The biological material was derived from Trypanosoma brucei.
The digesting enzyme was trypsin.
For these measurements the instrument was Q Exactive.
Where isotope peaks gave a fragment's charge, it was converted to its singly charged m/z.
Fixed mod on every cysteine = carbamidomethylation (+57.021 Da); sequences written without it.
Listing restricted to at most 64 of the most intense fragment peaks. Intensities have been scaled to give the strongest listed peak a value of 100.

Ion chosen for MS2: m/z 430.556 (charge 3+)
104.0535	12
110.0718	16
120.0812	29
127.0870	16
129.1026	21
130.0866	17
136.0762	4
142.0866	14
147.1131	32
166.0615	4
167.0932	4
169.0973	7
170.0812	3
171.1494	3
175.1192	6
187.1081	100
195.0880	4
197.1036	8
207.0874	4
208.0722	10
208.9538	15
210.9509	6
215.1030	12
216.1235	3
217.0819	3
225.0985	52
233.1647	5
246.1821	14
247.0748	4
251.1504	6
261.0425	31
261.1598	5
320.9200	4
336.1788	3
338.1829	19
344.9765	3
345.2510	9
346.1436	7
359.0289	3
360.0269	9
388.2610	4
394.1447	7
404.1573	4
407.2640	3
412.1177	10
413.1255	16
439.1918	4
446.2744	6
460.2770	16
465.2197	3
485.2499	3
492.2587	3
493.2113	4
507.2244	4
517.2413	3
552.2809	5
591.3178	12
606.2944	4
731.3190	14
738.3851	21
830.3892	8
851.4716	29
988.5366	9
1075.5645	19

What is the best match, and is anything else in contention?
DVSHLFMDVVK - 99%

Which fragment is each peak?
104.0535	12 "imm. M"
110.0718	16 "imm. H"
120.0812	29 "imm. F"
127.0870	16 "?"
129.1026	21 "y(1)-H2O"
130.0866	17 "y(1)-NH3"
136.0762	4 "?"
142.0866	14 "?"
147.1131	32 "y(1)"
166.0615	4 "?"
167.0932	4 "?"
169.0973	7 "?"
170.0812	3 "?"
171.1494	3 "?"
175.1192	6 "?"
187.1081	100 "a(2)"
195.0880	4 "?"
197.1036	8 "int SH-CO"
207.0874	4 "int SH-H2O"
208.0722	10 "?"
208.9538	15 "?"
210.9509	6 "?"
215.1030	12 "b(2)"
216.1235	3 "?"
217.0819	3 "?"
225.0985	52 "int SH"
233.1647	5 "int LF-CO"
246.1821	14 "y(2)"
247.0748	4 "int MD"
251.1504	6 "int HL"
261.0425	31 "?"
261.1598	5 "int LF"
320.9200	4 "?"
336.1788	3 "?"
338.1829	19 "int SHL"
344.9765	3 "?"
345.2510	9 "y(3)"
346.1436	7 "int MDV"
359.0289	3 "?"
360.0269	9 "?"
388.2610	4 "?"
394.1447	7 "int FMD"
404.1573	4 "?"
407.2640	3 "?"
412.1177	10 "?"
413.1255	16 "?"
439.1918	4 "b(4)"
446.2744	6 "?"
460.2770	16 "y(4)"
465.2197	3 "?"
485.2499	3 "int SHLF"
492.2587	3 "?"
493.2113	4 "int FMDV"
507.2244	4 "int LFMD"
517.2413	3 "?"
552.2809	5 "b(5)"
591.3178	12 "y(5)"
606.2944	4 "?"
731.3190	14 "?"
738.3851	21 "y(6)"
830.3892	8 "b(7)"
851.4716	29 "y(7)"
988.5366	9 "y(8)"
1075.5645	19 "y(9)"